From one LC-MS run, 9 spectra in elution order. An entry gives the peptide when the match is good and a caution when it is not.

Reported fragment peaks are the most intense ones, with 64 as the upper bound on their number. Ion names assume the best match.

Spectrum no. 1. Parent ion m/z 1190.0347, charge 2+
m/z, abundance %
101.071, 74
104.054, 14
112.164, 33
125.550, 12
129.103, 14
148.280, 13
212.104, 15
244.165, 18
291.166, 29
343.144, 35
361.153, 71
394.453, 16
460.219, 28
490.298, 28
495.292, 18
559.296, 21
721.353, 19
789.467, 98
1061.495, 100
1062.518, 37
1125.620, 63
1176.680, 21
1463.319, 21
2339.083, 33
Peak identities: y3 +SGK 291.166, y5 +KA 490.298, y10 1061.495, b3 +MTQ 361.153, b4 +V 460.219, y1-H2O 129.103, b3-H2O 343.144, immonium Q 101.071, immonium M 104.054
Possible peptides: {"MTQVDDSGNLQEPTEEDKASGK": "60%"}

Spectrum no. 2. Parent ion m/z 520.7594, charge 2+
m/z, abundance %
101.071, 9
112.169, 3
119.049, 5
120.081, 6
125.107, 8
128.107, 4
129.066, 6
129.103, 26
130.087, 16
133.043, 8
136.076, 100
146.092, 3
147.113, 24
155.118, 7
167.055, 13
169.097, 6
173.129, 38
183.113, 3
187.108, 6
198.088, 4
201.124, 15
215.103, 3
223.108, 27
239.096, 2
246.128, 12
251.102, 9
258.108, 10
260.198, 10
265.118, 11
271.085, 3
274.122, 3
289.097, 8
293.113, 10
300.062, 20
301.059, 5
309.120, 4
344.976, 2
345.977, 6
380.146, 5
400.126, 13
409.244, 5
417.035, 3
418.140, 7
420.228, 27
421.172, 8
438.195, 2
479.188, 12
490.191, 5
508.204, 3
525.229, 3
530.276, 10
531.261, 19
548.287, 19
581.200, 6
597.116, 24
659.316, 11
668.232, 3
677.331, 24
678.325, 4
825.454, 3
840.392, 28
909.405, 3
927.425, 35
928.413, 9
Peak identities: y1 +K 147.113, y2 +I 260.198, y3 +C[+57.0215] 420.228, y4 +Q 548.287, y5 +E 677.331, y6 +Y 840.392, y7 +S 927.425, b2 +LS 201.124, y1-H2O 129.103, y1-NH3 130.087, y4-H2O 530.276, y4-NH3 531.261, y5-H2O 659.316, b2-H2O 183.113, a2 173.129, SY-CO internal 223.108, C[+57.0215]I-CO internal 246.128, SY internal 251.102, EQ internal 258.108, YE-CO internal 265.118, C[+57.0215]I internal 274.122, QC[+57.0215] internal 289.097, YE internal 293.113, SYE internal 380.146, EQC[+57.0215]-H2O internal 400.126, EQC[+57.0215] internal 418.140, YEQ internal 421.172, SYEQ internal 508.204, YEQC[+57.0215] internal 581.200, immonium Q 101.071, immonium C(cam) 133.043, immonium Y 136.076
Possible peptides: {"LSYEQC[+57.0215]IK": "99%"}
Modified residues: carbamidomethylation on C6
Precursor mass error: +3.3 ppm

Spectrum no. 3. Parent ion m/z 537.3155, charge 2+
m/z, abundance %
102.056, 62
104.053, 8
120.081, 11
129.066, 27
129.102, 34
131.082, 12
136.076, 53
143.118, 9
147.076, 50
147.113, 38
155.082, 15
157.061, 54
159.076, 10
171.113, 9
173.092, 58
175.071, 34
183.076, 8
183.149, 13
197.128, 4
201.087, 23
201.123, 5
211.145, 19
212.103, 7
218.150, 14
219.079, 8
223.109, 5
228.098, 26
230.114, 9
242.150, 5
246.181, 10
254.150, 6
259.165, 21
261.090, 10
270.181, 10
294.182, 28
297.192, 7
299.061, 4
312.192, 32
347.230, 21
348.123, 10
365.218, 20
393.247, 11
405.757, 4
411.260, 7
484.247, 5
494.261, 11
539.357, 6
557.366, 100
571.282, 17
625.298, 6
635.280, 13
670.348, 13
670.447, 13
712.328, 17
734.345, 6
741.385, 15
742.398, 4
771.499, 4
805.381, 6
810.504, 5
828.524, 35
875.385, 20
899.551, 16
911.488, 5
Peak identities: y1 +K 147.113, y2 +V 246.181, y3 +T 347.230, y5 +PL 557.366, y6 +L 670.447, y7 +T 771.499, y8 +G 828.524, y9 +A 899.551, b2 +SS 175.071, y1-H2O 129.102, y5-H2O 539.357, y5-H2O++ 270.181, y8-H2O 810.504, y8-H2O++ 405.757, b2-H2O 157.061, b3-H2O 228.098, a2 147.076, AGT-H2O internal 212.103, AGT internal 230.114, TLP-H2O internal 294.182, TLP internal 312.192, PLTV internal 411.260
Possible peptides: {"SSAGTLPLTVK": "99%"}
Modified residues: none
Precursor mass error: +3.4 ppm
Protein: Sodium:dicarboxylate symporter (TPE_2010, S6A8V4)
Position in protein: 312-322

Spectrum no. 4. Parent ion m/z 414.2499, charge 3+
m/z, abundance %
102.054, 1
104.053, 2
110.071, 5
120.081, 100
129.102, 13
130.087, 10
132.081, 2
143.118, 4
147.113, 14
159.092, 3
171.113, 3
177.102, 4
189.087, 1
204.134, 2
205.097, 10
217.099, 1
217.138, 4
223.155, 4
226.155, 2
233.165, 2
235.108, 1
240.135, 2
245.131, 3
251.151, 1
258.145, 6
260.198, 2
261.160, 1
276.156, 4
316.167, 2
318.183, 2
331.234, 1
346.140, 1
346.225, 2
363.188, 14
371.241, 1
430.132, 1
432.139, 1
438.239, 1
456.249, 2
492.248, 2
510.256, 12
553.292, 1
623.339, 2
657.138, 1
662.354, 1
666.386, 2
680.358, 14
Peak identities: y1 +K 147.113, y2 +I 260.198, y3 +A 331.234, b2 +KP 226.155, b4 +TE 456.249, b5 +P 553.292, b6 +L 666.386, y1-H2O 129.102, y1-NH3 130.087, b4-H2O 438.239, immonium E 102.054, immonium M 104.053
Possible peptides: {"KPTEPLMIAIK": "90%"}
Modified residues: none
Precursor mass error: +1.4 ppm
Protein: Large ribosomal subunit protein uL13 (rplM, S6A7W0)
Position in protein: 96-106
Apparently also in the isolation window: FGIFSEK (2+), giving b2 205.097, y2 276.156, b3 318.183, y3 363.188, y4 510.256, y5 623.339, y6 680.358

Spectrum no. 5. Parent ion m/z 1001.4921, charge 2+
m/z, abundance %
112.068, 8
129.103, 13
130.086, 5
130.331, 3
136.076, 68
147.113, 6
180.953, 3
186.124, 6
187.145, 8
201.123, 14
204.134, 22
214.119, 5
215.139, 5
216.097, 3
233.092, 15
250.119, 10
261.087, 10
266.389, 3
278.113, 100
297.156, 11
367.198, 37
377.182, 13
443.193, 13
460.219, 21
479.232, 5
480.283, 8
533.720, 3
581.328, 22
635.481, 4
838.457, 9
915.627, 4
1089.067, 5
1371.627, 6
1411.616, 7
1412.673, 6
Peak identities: y1 +K 147.113, y2 +G 204.134, y3 +Y 367.198, y4 +I 480.283, y5 +T 581.328, b2 +YN 278.113, b3 +V 377.182, y1-H2O 129.103, y1-NH3 130.086, y2-H2O 186.124, b2-NH3 261.087, b4-H2O 460.219, a2 250.119, TI-CO internal 187.145, VT internal 201.123, NV internal 214.119, TI internal 215.139, NT internal 216.097, immonium Y 136.076
Possible peptides: {"YNVTINTENDGTVTIYGK": "90%"}
Modified residues: none
Precursor mass error: +0.3 ppm
Protein: Polyribonucleotide nucleotidyltransferase (pnp, S6A3D1)
Position in protein: 582-599

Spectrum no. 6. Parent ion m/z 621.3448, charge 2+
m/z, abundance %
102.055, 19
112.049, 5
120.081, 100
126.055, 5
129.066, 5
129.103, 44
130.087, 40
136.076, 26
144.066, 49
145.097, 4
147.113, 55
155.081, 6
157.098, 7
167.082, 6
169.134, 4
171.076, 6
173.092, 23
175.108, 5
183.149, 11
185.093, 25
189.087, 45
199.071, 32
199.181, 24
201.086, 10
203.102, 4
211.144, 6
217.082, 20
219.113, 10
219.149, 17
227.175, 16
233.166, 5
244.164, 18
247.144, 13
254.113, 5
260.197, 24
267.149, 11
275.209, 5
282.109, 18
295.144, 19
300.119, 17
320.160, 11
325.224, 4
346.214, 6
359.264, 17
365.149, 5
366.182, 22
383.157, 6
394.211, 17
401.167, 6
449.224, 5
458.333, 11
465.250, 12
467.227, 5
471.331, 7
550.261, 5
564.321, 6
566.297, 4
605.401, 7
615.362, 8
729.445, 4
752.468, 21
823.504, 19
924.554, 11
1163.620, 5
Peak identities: y1 +K 147.113, y2 +I 260.197, y3 +V 359.264, y4 +V 458.333, y5 +F 605.401, y6 +F 752.468, y7 +A 823.504, y8 +T 924.554, b2 +DT 217.082, y1-H2O 129.103, y1-NH3 130.087, b2-H2O 199.071, b3-H2O 300.119, b4-H2O 401.167, a2 189.087, TA-CO internal 145.097, TA-H2O internal 155.081, TA internal 173.092, TT-CO internal 175.108, TT-H2O internal 185.093, TT internal 203.102, AF internal 219.113, FV-CO internal 219.149, FV internal 247.144, FF-CO internal 267.149, FF internal 295.144, TAF internal 320.160, FVV internal 346.214, AFF internal 366.182, FFV internal 394.211, AFFV internal 465.250, TAFF internal 467.227, immonium F 120.081
Possible peptides: {"DTTTAFFVVIK": "99%"}
Modified residues: none
Precursor mass error: +3.8 ppm
Protein: Choline/carnitine/betaine transporter OpuD1 (opuD1, S5ZJ74)
Position in protein: 378-388

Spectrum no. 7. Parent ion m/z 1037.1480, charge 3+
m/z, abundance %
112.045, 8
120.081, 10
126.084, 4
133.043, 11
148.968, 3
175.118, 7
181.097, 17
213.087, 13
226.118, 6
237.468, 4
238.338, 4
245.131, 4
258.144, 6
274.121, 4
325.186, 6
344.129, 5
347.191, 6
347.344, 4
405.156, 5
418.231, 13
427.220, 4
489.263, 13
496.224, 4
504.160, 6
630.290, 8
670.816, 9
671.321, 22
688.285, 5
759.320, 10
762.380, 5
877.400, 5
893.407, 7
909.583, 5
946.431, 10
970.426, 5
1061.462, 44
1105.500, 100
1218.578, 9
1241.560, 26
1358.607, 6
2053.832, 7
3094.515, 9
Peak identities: y3 +AEK 347.191, y4 +A 418.231, y5 +A 489.263, y5++ 245.131, y7 +C[+57.0215]L 762.380, y8 +M 893.407, y10 +PD 1105.500, y11 +I 1218.578, b9 946.431, b10 +D 1061.462, b12++ +PT 630.290, b13 +V 1358.607, y2-H2O 258.144, y9-NH3++ 496.224, b12-H2O 1241.560, b13-H2O++ 670.816, DP internal 213.087, C[+57.0215]L internal 274.121, immonium F 120.081, immonium C(cam) 133.043
Possible peptides: {"TAM[+15.9949]FVHTAADPTVEC[+57.0215]LMIPDMC[+57.0215]LAAAEK": "90%"}
Modified residues: oxidation on M3, carbamidomethylation on C15 and carbamidomethylation on C22
Precursor mass error: +4.0 ppm
Protein: V-type ATP synthase beta chain (atpB, S5ZNT7)
Position in protein: 197-224

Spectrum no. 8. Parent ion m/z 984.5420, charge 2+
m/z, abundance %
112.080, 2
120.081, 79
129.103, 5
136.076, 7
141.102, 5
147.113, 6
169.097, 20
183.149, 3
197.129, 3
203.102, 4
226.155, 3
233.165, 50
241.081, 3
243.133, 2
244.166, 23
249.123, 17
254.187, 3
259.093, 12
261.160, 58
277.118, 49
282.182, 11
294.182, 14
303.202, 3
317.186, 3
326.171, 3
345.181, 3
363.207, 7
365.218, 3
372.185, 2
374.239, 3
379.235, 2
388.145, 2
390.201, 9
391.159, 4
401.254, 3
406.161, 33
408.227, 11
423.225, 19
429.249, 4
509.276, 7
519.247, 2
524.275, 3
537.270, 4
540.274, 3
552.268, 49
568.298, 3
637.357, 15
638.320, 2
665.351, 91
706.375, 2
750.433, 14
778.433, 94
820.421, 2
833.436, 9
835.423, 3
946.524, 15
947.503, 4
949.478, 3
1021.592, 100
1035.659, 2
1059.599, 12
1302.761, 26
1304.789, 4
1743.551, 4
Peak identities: y1 +K 147.113, y2 +P 244.166, y9 1021.592, y12 +PAI 1302.761, b2 +FL 261.160, b3 +F 408.227, b4 +E 537.270, y1-H2O 129.103, y2-H2O 226.155, a2 233.165, a4 509.276, PAI internal 282.182, PPV internal 294.182, PVE internal 326.171, PAIP internal 379.235, LFE internal 390.201, FEE internal 406.161, PPVE internal 423.225, LFEE internal 519.247, PPVEE internal 552.268, PVEEI internal 568.298, PPVEEI internal 665.351, immonium F 120.081
Possible peptides: {"FLFEEPAIPPVEEIIPK": "90%"}
Modified residues: none
Precursor mass error: +2.0 ppm
Protein: Glutamate--tRNA ligase (gltX, S5ZYS3)
Position in protein: 402-418

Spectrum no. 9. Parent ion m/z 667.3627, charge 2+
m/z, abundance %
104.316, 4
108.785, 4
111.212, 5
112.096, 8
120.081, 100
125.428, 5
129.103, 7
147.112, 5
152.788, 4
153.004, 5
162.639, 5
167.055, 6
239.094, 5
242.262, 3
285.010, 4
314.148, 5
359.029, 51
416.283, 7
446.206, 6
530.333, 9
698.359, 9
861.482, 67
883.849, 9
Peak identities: y1 +K 147.112, y4 +LGV 416.283, y5 +N 530.333, y8 +PSF 861.482, y1-H2O 129.103, PSFN internal 446.206, immonium F 120.081
Possible peptides: {"[-17.0265]-QTFIPSFNLGVK": "90%"}
Modified residues: cyclisation to pyroglutamate on the N-terminus
Precursor mass error: +2.3 ppm
Protein: OmpA protein (TPE_0484, S5ZSC2)
Position in protein: 275-286

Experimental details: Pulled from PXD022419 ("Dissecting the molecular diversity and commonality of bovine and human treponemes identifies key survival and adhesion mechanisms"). Sample details: organism: Treponema pedis; material: cell pellet. The digest was prepared with trypsin. The mass spectrometer used for acquisition was Q Exactive.